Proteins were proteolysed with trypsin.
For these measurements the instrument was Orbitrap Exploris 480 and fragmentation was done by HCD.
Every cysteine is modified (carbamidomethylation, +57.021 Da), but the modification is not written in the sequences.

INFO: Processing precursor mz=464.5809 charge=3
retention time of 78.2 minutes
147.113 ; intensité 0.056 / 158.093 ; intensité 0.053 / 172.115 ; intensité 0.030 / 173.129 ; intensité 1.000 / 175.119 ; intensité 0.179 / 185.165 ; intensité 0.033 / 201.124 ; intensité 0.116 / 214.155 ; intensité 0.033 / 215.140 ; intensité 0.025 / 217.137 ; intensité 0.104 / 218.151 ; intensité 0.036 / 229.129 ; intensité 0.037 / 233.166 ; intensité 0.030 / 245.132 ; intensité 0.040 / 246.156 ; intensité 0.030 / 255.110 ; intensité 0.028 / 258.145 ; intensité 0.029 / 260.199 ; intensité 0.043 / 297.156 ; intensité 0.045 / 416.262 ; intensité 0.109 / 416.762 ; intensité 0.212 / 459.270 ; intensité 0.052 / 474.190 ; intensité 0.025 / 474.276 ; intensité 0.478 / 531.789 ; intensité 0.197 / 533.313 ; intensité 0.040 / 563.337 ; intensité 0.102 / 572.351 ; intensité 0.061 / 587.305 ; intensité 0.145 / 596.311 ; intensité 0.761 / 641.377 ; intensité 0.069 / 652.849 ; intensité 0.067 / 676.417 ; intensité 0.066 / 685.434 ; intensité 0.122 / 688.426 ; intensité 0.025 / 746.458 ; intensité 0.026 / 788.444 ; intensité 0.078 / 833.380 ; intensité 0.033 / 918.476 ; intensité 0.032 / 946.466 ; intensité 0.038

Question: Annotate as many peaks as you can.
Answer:
175.12,y1 +R
246.16,y2 +A
416.26,y4 +GI
563.34,y5 +F
676.42,y6 +L
416.76,y7^2 +R
474.28,y8^2 +D
531.79,y9^2 +D
596.31,y10^2 +E
652.85,y11^2 +L
201.12,b2 +SL
158.09,y1-17
229.13,y2-17
587.31,y10-18^2
173.13,a2

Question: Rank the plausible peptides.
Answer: SLEDDRLFGIAR
Estimated confidence: high

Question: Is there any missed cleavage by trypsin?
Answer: Missed cleavage count: 1; located after R6.

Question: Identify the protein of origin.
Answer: Sema domain-containing protein (A0A8R1WK73), residues 188 to 199.